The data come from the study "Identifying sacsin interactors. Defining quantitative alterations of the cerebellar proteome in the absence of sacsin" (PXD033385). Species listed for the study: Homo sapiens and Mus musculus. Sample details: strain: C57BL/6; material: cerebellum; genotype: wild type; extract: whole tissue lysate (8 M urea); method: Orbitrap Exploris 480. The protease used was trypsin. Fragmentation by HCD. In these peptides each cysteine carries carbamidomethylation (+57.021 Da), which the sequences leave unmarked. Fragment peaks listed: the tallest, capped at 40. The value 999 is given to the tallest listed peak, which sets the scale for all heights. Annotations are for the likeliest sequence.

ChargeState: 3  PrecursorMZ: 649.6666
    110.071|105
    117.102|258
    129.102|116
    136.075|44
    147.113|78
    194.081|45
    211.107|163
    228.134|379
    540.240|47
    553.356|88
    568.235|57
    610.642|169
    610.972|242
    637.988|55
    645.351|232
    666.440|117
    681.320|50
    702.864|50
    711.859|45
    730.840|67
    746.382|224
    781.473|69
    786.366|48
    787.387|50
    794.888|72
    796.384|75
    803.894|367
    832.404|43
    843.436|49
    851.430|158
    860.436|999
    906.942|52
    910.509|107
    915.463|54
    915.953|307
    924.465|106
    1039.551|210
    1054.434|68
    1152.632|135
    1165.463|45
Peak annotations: 147.113 is y1 +K, 553.356 is y4 +HRL, 666.440 is y5 +I, 781.473 is y6 +D, 910.509 is y7 +E, 1039.551 is y8 +E, 1152.632 is y9 +L, 645.351 is y10++ +H, 702.864 is y11++ +D, 746.382 is y12++ +S, 803.894 is y13++ +D, 860.436 is y14++ +L, 924.465 is y15++ +Q, 228.134 is b2 +VQ, 129.102 is y1-H2O, 794.888 is y13-H2O++, 851.430 is y14-H2O++, 915.463 is y15-H2O++, 915.953 is y15-NH3++, 211.107 is b2-NH3, 110.071 is H immonium
Sequence: VQLDSDHLEEDIHRLK (confidence 0.99)
Calculated mass: 1945.9858 Da; Intensity explained: 73%; Bond coverage: 13 of 15; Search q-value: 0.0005; Precursor neutral mass: 1945.978 Da